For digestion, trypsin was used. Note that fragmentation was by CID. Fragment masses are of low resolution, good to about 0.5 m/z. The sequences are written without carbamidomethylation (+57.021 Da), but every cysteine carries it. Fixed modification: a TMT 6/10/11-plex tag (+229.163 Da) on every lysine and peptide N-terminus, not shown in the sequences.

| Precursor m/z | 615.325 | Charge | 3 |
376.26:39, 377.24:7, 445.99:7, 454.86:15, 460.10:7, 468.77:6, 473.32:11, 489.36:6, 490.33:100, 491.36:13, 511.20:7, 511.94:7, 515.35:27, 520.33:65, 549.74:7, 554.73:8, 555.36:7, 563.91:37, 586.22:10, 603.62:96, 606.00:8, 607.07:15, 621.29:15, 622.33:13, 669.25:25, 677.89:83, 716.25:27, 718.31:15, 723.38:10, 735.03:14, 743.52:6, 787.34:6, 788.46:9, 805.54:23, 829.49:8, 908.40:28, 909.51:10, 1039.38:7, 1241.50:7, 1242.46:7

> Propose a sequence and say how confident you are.
FSGTTGQMSDLNK
ID confidence: confident

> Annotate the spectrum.
490.33 y(2), 603.62 y(3) or y(9)-NH3++, 677.89 b(11)++, 520.33 b(8)++, 376.26 y(1), 563.91 b(9)++, 908.40 b(7), 805.54 y(5), 718.31 y(4), 454.86 b(7)++, 621.29 b(10)++, 735.03 b(12)++, 491.36 y(2) M+1, 473.32 y(2)-NH3, 909.51 b(7) M+1, 723.38 b(5), 788.46 y(5)-NH3, 554.73 b(9)-H2O++, 511.20 b(8)-H2O++, 377.24 b(1), 1039.38 b(8), 1241.50 b(10), 468.77 y(6)++